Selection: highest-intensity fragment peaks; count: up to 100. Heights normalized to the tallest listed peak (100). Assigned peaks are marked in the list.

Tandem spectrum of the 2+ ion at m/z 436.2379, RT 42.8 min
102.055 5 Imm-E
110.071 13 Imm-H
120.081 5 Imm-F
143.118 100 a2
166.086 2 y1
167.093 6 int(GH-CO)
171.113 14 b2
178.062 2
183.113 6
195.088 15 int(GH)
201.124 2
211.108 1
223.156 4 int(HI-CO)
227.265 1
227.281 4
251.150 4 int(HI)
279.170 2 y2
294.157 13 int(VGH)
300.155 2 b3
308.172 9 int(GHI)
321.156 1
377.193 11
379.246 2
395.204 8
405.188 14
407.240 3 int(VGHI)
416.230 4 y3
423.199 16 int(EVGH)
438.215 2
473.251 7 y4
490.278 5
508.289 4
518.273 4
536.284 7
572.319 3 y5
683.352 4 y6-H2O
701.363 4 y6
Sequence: GIEVGHIF
P(correct): 0.99
Calculated mass: 870.4600 Da | Mass error: +1.5 ppm | Share of listed intensity explained: 76% | Cleavages seen: 6 of 7 | Stretches of unproven order: G1-I2

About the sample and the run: Proteolysis was carried out with trypsin. How were the ions fragmented? By HCD.